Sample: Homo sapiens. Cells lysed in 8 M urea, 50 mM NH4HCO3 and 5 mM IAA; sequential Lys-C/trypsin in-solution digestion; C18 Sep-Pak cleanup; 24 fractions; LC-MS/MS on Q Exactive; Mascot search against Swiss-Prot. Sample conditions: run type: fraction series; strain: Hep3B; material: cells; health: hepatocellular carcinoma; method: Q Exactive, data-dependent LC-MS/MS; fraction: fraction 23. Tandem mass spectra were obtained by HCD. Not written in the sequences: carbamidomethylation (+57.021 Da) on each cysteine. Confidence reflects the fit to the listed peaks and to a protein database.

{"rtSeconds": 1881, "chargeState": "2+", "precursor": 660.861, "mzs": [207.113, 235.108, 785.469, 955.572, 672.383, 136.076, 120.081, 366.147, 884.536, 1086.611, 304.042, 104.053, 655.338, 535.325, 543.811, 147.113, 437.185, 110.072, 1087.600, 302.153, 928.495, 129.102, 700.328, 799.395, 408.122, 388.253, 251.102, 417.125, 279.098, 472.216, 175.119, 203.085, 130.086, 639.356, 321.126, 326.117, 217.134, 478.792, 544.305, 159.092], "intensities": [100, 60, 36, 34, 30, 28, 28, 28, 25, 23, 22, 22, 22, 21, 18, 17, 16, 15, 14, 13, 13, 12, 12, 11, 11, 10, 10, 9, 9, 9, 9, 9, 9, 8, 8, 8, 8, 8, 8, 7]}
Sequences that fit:
1. SFMAVIHFAGLK [high]
Elemental formula: C63H97N15O14S; Calculated mass: 1319.7060 Da; Matched intensity: 69%; Cleavages seen: 8 of 11; Protein's organism: Homo sapiens
Fragment ions:
147.113 → y1 +K
388.253 → y4 +AGL
535.325 → y5 +F
672.383 → y6 +H
785.469 → y7 +I
884.536 → y8 +V
955.572 → y9 +A
1086.611 → y10 +M
543.811 → y10²⁺
235.108 → b2 +SF
366.147 → b3 +M
437.185 → b4 +A
129.102 → y1-H2O
130.086 → y1-NH3
207.113 → a2
203.085 → MA internal
302.153 → MAV internal
104.053 → immonium M
110.072 → immonium H
120.081 → immonium F